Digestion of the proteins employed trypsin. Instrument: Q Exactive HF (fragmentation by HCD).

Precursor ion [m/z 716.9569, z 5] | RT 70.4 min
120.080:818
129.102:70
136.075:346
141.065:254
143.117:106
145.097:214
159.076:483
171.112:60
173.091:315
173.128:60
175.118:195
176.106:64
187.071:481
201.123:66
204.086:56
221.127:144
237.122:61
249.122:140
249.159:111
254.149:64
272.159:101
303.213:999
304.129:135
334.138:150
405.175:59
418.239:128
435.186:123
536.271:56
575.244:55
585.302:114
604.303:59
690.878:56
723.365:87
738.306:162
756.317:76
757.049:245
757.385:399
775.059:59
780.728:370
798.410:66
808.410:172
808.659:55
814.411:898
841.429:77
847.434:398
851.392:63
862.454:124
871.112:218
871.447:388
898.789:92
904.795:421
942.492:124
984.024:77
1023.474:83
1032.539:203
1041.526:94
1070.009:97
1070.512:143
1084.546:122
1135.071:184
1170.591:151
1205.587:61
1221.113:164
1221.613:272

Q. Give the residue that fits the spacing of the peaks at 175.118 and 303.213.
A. For a gap of 128.095, the match is lysine (K), with residue mass 128.095.

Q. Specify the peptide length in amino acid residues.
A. Residues: 33.

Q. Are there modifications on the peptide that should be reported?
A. Yes. What should be reported: deamidation on N16 and deamidation on N31.

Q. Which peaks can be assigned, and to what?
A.
- y1, 175.118
- y2, 303.213
- y3, 418.239
- y9, 1032.539
- y10^2, 585.302
- y14^2, 798.410
- y15^2, 862.454
- y19^2, 1084.546
- y19^3, 723.365
- y20^2, 1135.071
- y20^3, 757.049
- y21^2, 1170.591
- y21^3, 780.728
- y22^2, 1221.113
- y22^3, 814.411
- y23^3, 847.434
- y24^3, 871.112
- y25^3, 904.795
- y26^3, 942.492
- b2, 187.071
- b3, 334.138
- b4, 435.186
- b7, 756.317
- b6-18, 575.244
- b7-18, 738.306
- b8-18, 851.392
- b10-18, 1023.474
- a2, 159.076
- internal AV-28, 143.117
- internal TA-28, 145.097
- internal AV, 171.112
- internal TA, 173.091
- internal VT-28, 173.128
- internal VT, 201.123
- internal FT-28, 221.127
- internal FT, 249.122
- internal TAV-18, 254.149
- internal TAV, 272.159
- F immonium, 120.080
- Y immonium, 136.075
- y20^3 13C, 757.385
- y24^3 13C, 871.447
- y22^2 13C, 1221.613

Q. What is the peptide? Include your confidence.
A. {"GEFTGTYITAVTATSN(deam)EIKESPLHGTQNTIN(deam)KR": 0.90}

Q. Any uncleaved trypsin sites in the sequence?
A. Yes: after K19 and K32 (2 in all).

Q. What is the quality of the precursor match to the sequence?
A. The error is -5.9 ppm, given a calculated m/z of 716.9611.

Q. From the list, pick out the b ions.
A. b2, b3, b4 and b7.

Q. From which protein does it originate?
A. Avidin (AVD, P02701, Gallus gallus), residues 51 to 83.